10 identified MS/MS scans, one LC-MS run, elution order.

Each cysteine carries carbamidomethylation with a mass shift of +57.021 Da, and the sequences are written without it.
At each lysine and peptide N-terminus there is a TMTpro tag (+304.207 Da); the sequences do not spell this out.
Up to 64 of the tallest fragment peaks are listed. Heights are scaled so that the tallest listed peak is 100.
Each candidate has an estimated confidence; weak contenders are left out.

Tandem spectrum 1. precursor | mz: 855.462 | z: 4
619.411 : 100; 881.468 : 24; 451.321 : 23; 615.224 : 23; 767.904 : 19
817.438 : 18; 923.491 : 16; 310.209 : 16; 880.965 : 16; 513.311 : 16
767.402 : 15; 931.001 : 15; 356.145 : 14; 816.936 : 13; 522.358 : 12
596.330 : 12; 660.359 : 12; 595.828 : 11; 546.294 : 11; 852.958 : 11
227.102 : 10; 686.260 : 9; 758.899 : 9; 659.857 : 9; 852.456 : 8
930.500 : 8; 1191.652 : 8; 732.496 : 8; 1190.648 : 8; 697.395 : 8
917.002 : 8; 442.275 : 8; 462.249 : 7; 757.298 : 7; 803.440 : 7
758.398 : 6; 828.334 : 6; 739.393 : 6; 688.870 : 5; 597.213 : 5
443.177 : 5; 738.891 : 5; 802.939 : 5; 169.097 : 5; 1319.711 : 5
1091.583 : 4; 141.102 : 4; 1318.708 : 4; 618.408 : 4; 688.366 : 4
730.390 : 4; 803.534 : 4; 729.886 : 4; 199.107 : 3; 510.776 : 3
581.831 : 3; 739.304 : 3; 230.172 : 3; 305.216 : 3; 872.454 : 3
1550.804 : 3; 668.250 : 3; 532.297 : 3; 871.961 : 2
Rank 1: HAPSPEPAVQGTGVAGVPEESGDAAAIPAK [secure]
Chemical formula: C137[13C]14H242N36[15N]4O49
Calculated mass: 3417.8025 Da
Protein match: Uracil-DNA glycosylase (UNG, P13051)
Taxon: Homo sapiens
Measured neutral mass: 3417.819 Da
Peaks accounted for:
m/z 451.32: y1
m/z 522.36: y2
m/z 619.41: y3
m/z 310.21: y3++
m/z 732.50: y4
m/z 803.53: y5
m/z 442.28: b1
m/z 513.31: b2
m/z 697.40: b4
m/z 923.49: b6
m/z 462.25: b6++
m/z 510.78: b7++
m/z 1091.58: b8
m/z 546.29: b8++
m/z 1190.65: b9
m/z 595.83: b9++
m/z 1318.71: b10
m/z 659.86: b10++
m/z 688.37: b11++
m/z 738.89: b12++
m/z 767.40: b13++
m/z 816.94: b14++
m/z 852.46: b15++
m/z 880.97: b16++
m/z 930.50: b17++
m/z 729.89: b12-H2O++
m/z 758.40: b13-H2O++
m/z 871.96: b16-H2O++
m/z 872.45: b16-NH3++
m/z 141.10: internal AP-CO
m/z 169.10: internal AP
m/z 199.11: internal PE-CO
m/z 227.10: internal PE
m/z 356.15: internal PEE
m/z 443.18: internal PEES
m/z 615.22: internal PEESGD
m/z 305.22: whole tag
m/z 596.33: b9++ M+1
m/z 660.36: b10++ M+1
m/z 688.87: b11++ M+1
m/z 730.39: b12-H2O++ M+1
m/z 739.39: b12++ M+1
m/z 758.90: b13-H2O++ M+1
m/z 767.90: b13++ M+1
m/z 817.44: b14++ M+1
m/z 852.96: b15++ M+1
m/z 881.47: b16++ M+1
m/z 931.00: b17++ M+1
m/z 1191.65: b9 M+1
m/z 1319.71: b10 M+1

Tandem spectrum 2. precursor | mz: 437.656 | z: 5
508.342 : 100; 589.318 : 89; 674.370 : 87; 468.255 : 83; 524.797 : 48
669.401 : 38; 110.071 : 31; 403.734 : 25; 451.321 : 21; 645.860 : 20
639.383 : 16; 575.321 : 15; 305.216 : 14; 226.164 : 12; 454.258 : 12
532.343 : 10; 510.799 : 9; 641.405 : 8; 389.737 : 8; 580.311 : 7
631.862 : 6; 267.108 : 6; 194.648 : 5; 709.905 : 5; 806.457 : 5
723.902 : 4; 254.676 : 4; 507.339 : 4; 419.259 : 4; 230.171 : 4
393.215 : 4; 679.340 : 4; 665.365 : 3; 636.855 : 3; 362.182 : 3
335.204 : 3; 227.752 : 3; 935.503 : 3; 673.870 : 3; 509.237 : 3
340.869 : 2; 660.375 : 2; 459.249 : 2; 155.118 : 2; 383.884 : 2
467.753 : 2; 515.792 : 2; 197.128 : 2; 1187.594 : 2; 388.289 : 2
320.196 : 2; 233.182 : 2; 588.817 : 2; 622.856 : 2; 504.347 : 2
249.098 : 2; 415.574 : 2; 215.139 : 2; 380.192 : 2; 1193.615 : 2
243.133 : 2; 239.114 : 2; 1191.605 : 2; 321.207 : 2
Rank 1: NLHHELELGVVMGK [secure]
Chemical formula: C85[13C]14H164N22[15N]4O26S
Calculated mass: 2183.2382 Da
Protein match: Oxaloacetate tautomerase FAHD1, mitochondrial (FAHD1, Q6P587)
Taxon: Homo sapiens
Measured neutral mass: 2183.244 Da
Peaks accounted for:
m/z 451.32: y1
m/z 226.16: y1++
m/z 508.34: y2
m/z 254.68: y2++
m/z 639.38: y3
m/z 320.20: y3++
m/z 419.26: b1
m/z 532.34: b2
m/z 669.40: b3
m/z 335.20: b3++
m/z 806.46: b4
m/z 403.73: b4++
m/z 935.50: b5
m/z 468.26: b5++
m/z 524.80: b6++
m/z 589.32: b7++
m/z 393.22: b7+++
m/z 645.86: b8++
m/z 674.37: b9++
m/z 723.90: b10++
m/z 459.25: b5-H2O++
m/z 515.79: b6-H2O++
m/z 580.31: b7-H2O++
m/z 636.86: b8-H2O++
m/z 665.37: b9-H2O++
m/z 504.35: a2
m/z 641.41: a3
m/z 215.14: internal EL-CO
m/z 239.11: internal HE-CO
m/z 243.13: internal EL
m/z 249.10: internal HE-H2O
m/z 267.11: internal HE
m/z 362.18: internal HEL-H2O
m/z 380.19: internal HEL
m/z 509.24: internal HELE
m/z 110.07: immonium H
m/z 305.22: whole tag

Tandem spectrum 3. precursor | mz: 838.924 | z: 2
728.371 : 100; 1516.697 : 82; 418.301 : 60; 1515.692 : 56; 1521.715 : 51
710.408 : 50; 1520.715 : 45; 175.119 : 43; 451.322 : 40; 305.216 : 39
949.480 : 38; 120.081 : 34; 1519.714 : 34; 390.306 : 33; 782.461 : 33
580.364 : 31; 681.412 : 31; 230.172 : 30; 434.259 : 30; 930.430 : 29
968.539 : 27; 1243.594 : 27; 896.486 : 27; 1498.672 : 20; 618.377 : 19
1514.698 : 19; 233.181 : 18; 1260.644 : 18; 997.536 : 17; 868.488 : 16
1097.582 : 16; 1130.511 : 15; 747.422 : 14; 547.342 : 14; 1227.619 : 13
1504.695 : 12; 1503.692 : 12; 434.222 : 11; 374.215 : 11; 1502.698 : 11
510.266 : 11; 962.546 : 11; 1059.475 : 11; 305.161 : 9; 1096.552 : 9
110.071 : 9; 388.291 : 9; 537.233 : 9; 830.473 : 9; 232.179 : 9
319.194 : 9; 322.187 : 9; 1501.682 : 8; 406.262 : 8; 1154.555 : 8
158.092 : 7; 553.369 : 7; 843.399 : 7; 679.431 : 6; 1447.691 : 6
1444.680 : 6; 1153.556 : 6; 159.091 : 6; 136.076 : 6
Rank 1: ELAESDFASTFR [secure]
Chemical formula: C68[13C]7H114N16[15N]2O25
Calculated mass: 1675.8378 Da
Protein match: COP9 signalosome complex subunit 7a (COPS7A, Q9UBW8)
Taxon: Homo sapiens
Measured neutral mass: 1675.833 Da
Peaks accounted for:
m/z 175.12: y1
m/z 322.19: y2
m/z 510.27: y4
m/z 728.37: y6
m/z 843.40: y7
m/z 930.43: y8
m/z 1059.48: y9
m/z 1130.51: y10
m/z 1243.59: y11
m/z 434.26: b1
m/z 547.34: b2
m/z 618.38: b3
m/z 747.42: b4
m/z 949.48: b6
m/z 1096.55: b7
m/z 158.09: y1-NH3
m/z 305.16: y2-NH3
m/z 406.26: a1
m/z 120.08: immonium F
m/z 305.22: whole tag

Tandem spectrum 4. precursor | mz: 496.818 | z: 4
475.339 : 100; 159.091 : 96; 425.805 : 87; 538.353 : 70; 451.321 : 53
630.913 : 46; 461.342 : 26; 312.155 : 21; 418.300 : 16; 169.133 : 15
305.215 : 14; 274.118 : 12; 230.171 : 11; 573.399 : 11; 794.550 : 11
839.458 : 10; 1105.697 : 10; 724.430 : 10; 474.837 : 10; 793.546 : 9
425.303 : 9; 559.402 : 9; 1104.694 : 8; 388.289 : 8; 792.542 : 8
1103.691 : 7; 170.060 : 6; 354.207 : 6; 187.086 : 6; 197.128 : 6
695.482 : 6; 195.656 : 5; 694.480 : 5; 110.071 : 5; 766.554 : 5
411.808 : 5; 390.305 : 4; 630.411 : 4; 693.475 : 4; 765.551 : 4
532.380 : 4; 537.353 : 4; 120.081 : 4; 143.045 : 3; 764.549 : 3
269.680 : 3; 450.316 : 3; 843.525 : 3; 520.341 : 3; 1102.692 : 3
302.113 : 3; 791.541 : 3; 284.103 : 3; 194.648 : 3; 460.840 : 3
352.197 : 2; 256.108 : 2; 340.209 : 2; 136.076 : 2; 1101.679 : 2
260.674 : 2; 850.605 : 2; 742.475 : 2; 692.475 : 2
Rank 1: IKVPVDWSK [secure]
Chemical formula: C75[13C]21H157N15[15N]6O22
Calculated mass: 1983.2339 Da
Protein match: Plastin-3 (PLS3, P13797)
Taxon: Homo sapiens
Measured neutral mass: 1983.243 Da
Peaks accounted for:
m/z 451.32: y1
m/z 538.35: y2
m/z 269.68: y2++
m/z 724.43: y3
m/z 839.46: y4
m/z 418.30: b1
m/z 850.61: b2
m/z 425.81: b2++
m/z 475.34: b3++
m/z 573.40: b5++
m/z 630.91: b6++
m/z 520.34: y2-H2O
m/z 260.67: y2-H2O++
m/z 354.21: y3-NH3++
m/z 390.31: a1
m/z 169.13: internal VP-CO
m/z 197.13: internal VP
m/z 256.11: internal WS-H2O
m/z 274.12: internal WS
m/z 302.11: internal DW
m/z 312.16: internal PVD
m/z 532.38: internal KV
m/z 159.09: immonium W
m/z 305.22: whole tag

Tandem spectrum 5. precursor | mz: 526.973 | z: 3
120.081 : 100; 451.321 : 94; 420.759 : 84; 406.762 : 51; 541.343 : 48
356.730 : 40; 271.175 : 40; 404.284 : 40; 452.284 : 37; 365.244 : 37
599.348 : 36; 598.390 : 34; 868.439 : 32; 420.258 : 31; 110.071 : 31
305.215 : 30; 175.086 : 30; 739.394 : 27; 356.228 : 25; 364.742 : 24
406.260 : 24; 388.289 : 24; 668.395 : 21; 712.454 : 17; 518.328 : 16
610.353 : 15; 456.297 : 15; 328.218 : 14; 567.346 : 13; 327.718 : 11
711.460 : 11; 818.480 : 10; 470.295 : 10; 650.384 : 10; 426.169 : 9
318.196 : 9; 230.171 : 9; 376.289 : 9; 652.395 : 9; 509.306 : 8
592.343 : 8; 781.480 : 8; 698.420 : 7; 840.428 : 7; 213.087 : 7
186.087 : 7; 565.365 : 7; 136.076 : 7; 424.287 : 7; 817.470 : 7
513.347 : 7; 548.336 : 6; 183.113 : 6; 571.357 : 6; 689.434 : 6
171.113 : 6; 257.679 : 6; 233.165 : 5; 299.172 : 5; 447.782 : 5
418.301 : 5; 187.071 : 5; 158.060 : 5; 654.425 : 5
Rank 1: FGTEELFK [secure]
Chemical formula: C62[13C]14H117N11[15N]4O20
Calculated mass: 1577.8950 Da
Measured neutral mass: 1577.897 Da
Peaks accounted for:
m/z 451.32: y1
m/z 598.39: y2
m/z 420.76: y4++
m/z 452.28: b1
m/z 509.31: b2
m/z 610.35: b3
m/z 739.39: b4
m/z 868.44: b5
m/z 592.34: b3-H2O
m/z 424.29: a1
m/z 120.08: immonium F
m/z 305.22: whole tag

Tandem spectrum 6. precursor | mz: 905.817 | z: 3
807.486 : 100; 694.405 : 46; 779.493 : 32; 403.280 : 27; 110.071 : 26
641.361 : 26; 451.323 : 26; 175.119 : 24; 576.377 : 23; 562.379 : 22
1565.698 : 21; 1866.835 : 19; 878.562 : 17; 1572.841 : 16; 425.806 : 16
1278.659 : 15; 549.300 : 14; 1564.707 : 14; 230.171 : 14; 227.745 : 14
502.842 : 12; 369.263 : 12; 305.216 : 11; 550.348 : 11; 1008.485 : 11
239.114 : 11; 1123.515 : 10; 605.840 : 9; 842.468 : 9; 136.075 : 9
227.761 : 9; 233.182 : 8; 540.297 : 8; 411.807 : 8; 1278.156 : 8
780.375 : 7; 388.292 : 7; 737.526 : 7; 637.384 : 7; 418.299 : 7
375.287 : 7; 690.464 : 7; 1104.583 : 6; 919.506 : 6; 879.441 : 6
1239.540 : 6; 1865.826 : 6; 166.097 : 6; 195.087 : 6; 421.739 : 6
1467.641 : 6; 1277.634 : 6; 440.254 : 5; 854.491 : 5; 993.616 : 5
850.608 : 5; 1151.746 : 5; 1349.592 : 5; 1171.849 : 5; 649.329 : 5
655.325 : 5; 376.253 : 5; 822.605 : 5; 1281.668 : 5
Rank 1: KLPGFPTQDDEVMMLTER [secure]
Chemical formula: C107[13C]14H197N25[15N]4O36S2
Calculated mass: 2714.4269 Da
Protein match: Probable ATP-dependent RNA helicase DDX47 (DDX47, Q9H0S4)
Taxon: Homo sapiens
Measured neutral mass: 2714.429 Da
Peaks accounted for:
m/z 175.12: y1
m/z 649.33: y5
m/z 780.38: y6
m/z 879.44: y7
m/z 1008.49: y8
m/z 1123.52: y9
m/z 1467.64: y12
m/z 1564.71: y13
m/z 1865.83: y16
m/z 737.53: b1
m/z 369.26: b1++
m/z 850.61: b2
m/z 425.81: b2++
m/z 502.84: b4++
m/z 1151.75: b5
m/z 576.38: b5++
m/z 854.49: b10++
m/z 1349.59: y11-NH3
m/z 822.61: a2
m/z 305.22: whole tag
m/z 1565.70: y13 M+1

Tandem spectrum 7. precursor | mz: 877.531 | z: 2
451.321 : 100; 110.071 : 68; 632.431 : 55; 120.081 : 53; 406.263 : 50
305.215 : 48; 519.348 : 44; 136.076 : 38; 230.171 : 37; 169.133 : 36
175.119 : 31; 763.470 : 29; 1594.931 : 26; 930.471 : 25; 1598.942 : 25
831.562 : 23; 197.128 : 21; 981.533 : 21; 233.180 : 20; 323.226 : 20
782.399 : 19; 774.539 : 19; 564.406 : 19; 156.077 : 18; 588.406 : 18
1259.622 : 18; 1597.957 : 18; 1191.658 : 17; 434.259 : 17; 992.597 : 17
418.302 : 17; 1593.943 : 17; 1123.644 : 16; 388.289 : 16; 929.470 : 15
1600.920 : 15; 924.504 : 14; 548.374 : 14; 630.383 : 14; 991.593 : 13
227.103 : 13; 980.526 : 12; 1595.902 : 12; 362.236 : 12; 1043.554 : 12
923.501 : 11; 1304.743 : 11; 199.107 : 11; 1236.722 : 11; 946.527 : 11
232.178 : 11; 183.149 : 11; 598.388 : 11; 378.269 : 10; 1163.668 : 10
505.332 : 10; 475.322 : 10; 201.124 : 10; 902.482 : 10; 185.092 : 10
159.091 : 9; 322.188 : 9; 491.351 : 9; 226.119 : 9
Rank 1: TILMCGPLIK [secure]
Chemical formula: C67[13C]14H142N14[15N]4O19S2
Calculated mass: 1753.0491 Da
Protein match: Proline-, glutamic acid- and leucine-rich protein 1 (PELP1, Q8IZL8)
Taxon: Homo sapiens
Measured neutral mass: 1753.047 Da
Peaks accounted for:
m/z 451.32: y1
m/z 564.41: y2
m/z 774.54: y4
m/z 831.56: y5
m/z 991.59: y6
m/z 406.26: b1
m/z 519.35: b2
m/z 632.43: b3
m/z 763.47: b4
m/z 923.50: b5
m/z 980.53: b6
m/z 378.27: a1
m/z 491.35: a2
m/z 305.22: whole tag

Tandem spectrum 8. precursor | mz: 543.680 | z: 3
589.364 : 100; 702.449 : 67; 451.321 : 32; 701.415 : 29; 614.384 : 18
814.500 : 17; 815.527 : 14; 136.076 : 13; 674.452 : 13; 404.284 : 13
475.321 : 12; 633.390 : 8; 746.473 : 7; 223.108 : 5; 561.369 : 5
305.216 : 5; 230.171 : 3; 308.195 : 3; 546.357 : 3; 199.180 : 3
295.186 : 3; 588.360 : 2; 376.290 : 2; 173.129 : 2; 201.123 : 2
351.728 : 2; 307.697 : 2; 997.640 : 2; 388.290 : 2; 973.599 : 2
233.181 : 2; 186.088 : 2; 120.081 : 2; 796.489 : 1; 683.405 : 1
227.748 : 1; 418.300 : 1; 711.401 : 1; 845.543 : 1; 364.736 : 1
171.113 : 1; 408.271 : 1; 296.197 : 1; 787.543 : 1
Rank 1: VANIILSYK [secure]
Chemical formula: C64[13C]14H131N13[15N]4O19
Calculated mass: 1628.0158 Da
Protein match: Spatacsin (SPG11, Q96JI7)
Taxon: Homo sapiens
Measured neutral mass: 1628.018 Da
Peaks accounted for:
m/z 451.32: y1
m/z 614.38: y2
m/z 307.70: y2++
m/z 701.42: y3
m/z 814.50: y4
m/z 404.28: b1
m/z 475.32: b2
m/z 589.36: b3
m/z 702.45: b4
m/z 815.53: b5
m/z 683.41: y3-H2O
m/z 796.49: y4-H2O
m/z 997.64: b7-H2O
m/z 376.29: a1
m/z 561.37: a3
m/z 674.45: a4
m/z 787.54: a5
m/z 173.13: internal LS-CO
m/z 186.09: internal AN
m/z 201.12: internal LS
m/z 136.08: immonium Y
m/z 305.22: whole tag

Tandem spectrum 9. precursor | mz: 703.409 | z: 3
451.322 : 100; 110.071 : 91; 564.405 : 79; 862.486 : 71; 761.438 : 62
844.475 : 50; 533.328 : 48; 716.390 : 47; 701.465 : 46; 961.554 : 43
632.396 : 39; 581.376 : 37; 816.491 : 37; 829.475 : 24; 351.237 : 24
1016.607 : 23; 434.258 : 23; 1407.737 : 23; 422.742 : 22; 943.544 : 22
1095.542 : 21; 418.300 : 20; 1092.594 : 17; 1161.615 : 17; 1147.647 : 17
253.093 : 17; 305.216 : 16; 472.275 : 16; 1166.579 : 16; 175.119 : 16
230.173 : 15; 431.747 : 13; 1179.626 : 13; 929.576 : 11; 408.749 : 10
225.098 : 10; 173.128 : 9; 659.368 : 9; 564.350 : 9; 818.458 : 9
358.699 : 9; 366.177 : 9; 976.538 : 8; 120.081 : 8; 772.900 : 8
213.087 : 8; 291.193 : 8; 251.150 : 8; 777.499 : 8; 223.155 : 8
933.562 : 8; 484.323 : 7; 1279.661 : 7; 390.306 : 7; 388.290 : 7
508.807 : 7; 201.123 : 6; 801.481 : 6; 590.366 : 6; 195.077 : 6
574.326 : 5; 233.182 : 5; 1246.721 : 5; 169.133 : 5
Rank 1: LDVETVMSIDHLK [probable]
Chemical formula: C81[13C]14H160N18[15N]4O28S
Calculated mass: 2107.1844 Da
Protein match: Protein TASOR (TASOR, Q9UK61)
Taxon: Homo sapiens
Measured neutral mass: 2107.205 Da
Peaks accounted for:
m/z 451.32: y1
m/z 564.41: y2
m/z 701.47: y3
m/z 351.24: y3++
m/z 816.49: y4
m/z 408.75: y4++
m/z 929.58: y5
m/z 1016.61: y6
m/z 508.81: y6++
m/z 1147.65: y7
m/z 574.33: y7++
m/z 1246.72: y8
m/z 418.30: b1
m/z 533.33: b2
m/z 632.40: b3
m/z 761.44: b4
m/z 862.49: b5
m/z 961.55: b6
m/z 1092.59: b7
m/z 1179.63: b8
m/z 1407.74: b10
m/z 772.90: b11++
m/z 844.48: b5-H2O
m/z 943.54: b6-H2O
m/z 1161.62: b8-H2O
m/z 390.31: a1
m/z 933.56: a6
m/z 173.13: internal TV-CO
m/z 201.12: internal TV
m/z 223.16: internal HL-CO
m/z 225.10: internal DH-CO
m/z 251.15: internal HL
m/z 253.09: internal DH
m/z 366.18: internal IDH
m/z 110.07: immonium H
m/z 305.22: whole tag

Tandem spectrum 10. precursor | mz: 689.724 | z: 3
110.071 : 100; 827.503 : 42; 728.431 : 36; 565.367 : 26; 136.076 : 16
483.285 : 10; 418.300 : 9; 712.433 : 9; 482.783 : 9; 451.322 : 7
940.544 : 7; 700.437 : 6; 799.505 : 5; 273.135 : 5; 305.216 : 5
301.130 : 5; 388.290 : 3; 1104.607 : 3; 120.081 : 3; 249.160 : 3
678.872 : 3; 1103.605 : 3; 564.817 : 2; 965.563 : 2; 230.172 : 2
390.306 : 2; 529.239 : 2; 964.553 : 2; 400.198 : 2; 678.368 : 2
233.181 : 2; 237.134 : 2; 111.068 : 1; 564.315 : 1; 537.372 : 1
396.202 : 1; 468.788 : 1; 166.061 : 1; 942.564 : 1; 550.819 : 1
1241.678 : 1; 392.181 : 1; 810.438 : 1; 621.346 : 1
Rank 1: LFYVHYIDFNK [secure]
Chemical formula: C89[13C]14H149N17[15N]4O23
Calculated mass: 2066.1486 Da
Protein match: Histone acetyltransferase KAT5 (KAT5, Q92993)
Taxon: Homo sapiens
Measured neutral mass: 2066.150 Da
Peaks accounted for:
m/z 451.32: y1
m/z 712.43: y3
m/z 940.54: y5
m/z 1103.61: y6
m/z 418.30: b1
m/z 565.37: b2
m/z 728.43: b3
m/z 827.50: b4
m/z 964.55: b5
m/z 482.78: b5++
m/z 564.32: b6++
m/z 678.37: b8++
m/z 810.44: y4-NH3
m/z 390.31: a1
m/z 537.37: a2
m/z 700.44: a3
m/z 799.51: a4
m/z 237.13: internal VH
m/z 273.14: internal HY-CO
m/z 301.13: internal HY
m/z 392.18: internal YID
m/z 400.20: internal YVH
m/z 529.24: internal HYID
m/z 110.07: immonium H
m/z 120.08: immonium F
m/z 136.08: immonium Y
m/z 305.22: whole tag
m/z 483.29: b5++ M+1
m/z 1104.61: y6 M+1

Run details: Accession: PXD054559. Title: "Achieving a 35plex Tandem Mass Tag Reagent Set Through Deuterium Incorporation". The specimen is from Homo sapiens. Sample details: material: cells. The proteins underwent trypsin digestion. Ion dissociation was performed by HCD.